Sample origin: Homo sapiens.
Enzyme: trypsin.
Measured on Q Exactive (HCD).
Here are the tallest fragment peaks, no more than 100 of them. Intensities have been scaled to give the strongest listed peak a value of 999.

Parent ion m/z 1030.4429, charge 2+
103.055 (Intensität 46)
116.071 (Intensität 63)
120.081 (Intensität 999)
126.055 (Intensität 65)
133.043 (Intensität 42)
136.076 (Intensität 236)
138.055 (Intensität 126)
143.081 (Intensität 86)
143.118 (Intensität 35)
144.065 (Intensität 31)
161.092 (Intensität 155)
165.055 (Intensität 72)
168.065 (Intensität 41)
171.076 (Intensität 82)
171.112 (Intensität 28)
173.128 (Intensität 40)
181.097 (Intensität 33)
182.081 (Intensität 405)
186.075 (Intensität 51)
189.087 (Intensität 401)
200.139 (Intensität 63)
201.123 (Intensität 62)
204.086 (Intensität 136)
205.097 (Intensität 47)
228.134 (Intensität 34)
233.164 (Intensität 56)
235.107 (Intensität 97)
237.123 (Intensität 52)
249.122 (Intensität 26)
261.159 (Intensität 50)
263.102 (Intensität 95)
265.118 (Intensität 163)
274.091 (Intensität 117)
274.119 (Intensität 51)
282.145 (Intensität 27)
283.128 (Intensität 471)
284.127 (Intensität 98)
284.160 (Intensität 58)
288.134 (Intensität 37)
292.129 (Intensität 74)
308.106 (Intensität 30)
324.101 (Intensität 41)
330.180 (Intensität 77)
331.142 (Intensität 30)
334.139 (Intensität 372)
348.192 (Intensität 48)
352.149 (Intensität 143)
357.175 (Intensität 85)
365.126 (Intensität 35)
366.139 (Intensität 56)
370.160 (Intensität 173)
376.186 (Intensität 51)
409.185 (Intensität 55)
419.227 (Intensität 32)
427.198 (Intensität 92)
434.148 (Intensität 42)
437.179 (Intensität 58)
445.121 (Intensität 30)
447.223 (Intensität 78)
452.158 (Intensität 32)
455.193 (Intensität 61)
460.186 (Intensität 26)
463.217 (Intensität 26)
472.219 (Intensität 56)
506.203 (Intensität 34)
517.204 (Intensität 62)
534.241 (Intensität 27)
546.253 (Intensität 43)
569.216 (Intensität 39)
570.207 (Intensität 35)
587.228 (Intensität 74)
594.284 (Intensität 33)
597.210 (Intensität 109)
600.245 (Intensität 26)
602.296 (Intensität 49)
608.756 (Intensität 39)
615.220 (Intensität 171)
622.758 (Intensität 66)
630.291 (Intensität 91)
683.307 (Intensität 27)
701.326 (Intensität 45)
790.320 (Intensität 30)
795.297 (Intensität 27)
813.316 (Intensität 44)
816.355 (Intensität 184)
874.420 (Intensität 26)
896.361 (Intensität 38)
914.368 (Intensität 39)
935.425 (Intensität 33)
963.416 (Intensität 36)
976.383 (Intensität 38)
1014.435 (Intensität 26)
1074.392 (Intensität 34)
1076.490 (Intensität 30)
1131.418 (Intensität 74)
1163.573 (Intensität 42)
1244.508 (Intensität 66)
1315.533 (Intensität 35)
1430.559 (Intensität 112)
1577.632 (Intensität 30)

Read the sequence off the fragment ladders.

The precursor ion at m/z 1030.4429 carries charge 2+, so its neutral mass is 2058.871 Da.

y ladder (C-terminus first), start = water + proton (19.018):
y1 182.081: +163.063 = Y
y2 283.128: +101.047 = T
y3 370.160: +87.032 = S
From: last y ion; to: whole peptide (MH+); difference: 1689.72 = a stretch of undetermined residues

b series, read from the N-terminus, starting from a proton (1.007):
b2 205.097: +204.090 = a gap, perhaps F + G
b3 292.129: +87.032 = S
b4 455.193: +163.064 = Y
b5 615.220: +160.027 = C(+57.02)
b7 813.316: +198.096 = a gap, perhaps P + T
b8 914.368: +101.052 = T
b9 1074.392: +160.024 = C(+57.02)
b10 1131.418: +57.026 = G
b11 1244.508: +113.090 = L/I
b12 1315.533: +71.025 = A
b13 1430.559: +115.026 = D
b14 1577.632: +147.073 = F

b 1577.632 plus y 370.160 differs from the neutral mass plus two protons by 113.09 = L/I

Together the steps give <204.090>SYC[Carbamidomethyl]<198.096>TC[Carbamidomethyl]GLADFLSTY, with each open stretch written as its mass. L = Leu or Ile.

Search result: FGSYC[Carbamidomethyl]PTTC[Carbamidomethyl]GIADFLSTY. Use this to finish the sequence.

The gap of 204.090 is FG, calculated 204.090.
The gap of 198.096 is PT, calculated 198.100.
The peptide's calculated mass is 2058.870 Da.

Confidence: high
Peak assignments: {"F immonium": 120.081, "y2": 283.128, "y1": 182.081, "int. ST": 189.087, "int. ADF": 334.139, "Y immonium": 136.076, "y3": 370.160, "b5": 615.220, "y2-18": 265.118, "int. ST-28": 161.092, "y3-18": 352.149, "b13": 1430.559, "b5-18": 597.210, "int. DF-28": 235.107, "int. DF": 263.102, "a4": 427.198, "int. PTTC[Carbamidomethyl]GI": 630.291, "int. GIAD": 357.175, "int. ST-18": 171.076, "int. IADF": 447.223, "int. FLS-18": 330.180, "b10": 1131.418, "a5": 587.228, "b3": 292.129, "b11": 1244.508, "int. PTTC[Carbamidomethyl]G": 517.204, "int. LS": 201.123, "b4": 455.193, "b4-18": 437.179, "int. FL-28": 233.164, "b3-18": 274.119, "int. DFL": 376.186, "int. FL": 261.159, "int. FLS": 348.192, "b2": 205.097, "b7": 813.316, "C(cam) immonium": 133.043, "int. YC[Carbamidomethyl]": 324.101, "int. LS-28": 173.128, "b8": 914.368, "b8-18": 896.361, "int. GI-28": 143.118, "b12": 1315.533, "b9": 1074.392, "b14": 1577.632, "int. C[Carbamidomethyl]GI": 331.142, "int. GI": 171.112, "int. C[Carbamidomethyl]PTT": 460.186, "int. DFLS": 463.217}